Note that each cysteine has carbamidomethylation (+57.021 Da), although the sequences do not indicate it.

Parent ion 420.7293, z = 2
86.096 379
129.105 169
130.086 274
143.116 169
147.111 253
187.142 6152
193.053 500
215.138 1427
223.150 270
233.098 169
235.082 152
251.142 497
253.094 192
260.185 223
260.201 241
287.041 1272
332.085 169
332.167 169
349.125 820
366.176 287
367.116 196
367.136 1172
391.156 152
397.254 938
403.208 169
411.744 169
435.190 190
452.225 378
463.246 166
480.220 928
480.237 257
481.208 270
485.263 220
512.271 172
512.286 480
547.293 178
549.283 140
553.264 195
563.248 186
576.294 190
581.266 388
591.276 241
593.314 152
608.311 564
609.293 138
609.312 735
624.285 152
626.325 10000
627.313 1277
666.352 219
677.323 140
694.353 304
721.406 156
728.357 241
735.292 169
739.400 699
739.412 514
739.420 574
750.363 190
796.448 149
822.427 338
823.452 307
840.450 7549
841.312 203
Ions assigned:
  147.111 y1
  260.201 y2
  397.254 y3
  512.286 y4
  626.325 y5
  739.412 y6
  215.138 b2
  581.266 b5
  694.353 b6
  130.086 y1-17
  608.311 y5-18
  609.293 y5-17
  721.406 y6-18
  563.248 b5-18
  677.323 b6-17
  187.142 a2
  666.352 a6
  253.094 int. DH
  366.176 int. DHL
  367.136 int. NDH
  480.220 int. LNDH
  86.096 immonium L/I
Proposed sequence: TLNDHLK (0.99)
Elemental formula: C36H61N11O12
Theoretical neutral mass: 839.4501 Da
Precursor mass error: -7.2 ppm
Intensity explained: 55%
Measured neutral mass: 839.444 Da
Residues whose order the peaks leave open: none

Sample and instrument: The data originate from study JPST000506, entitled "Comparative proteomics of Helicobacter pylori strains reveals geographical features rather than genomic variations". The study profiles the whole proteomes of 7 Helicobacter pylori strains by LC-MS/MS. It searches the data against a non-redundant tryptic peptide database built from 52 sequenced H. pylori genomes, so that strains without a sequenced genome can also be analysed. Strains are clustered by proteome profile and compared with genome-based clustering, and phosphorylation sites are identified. Sample conditions: organism: Helicobacter pylori. Proteins were subjected to digestion with trypsin.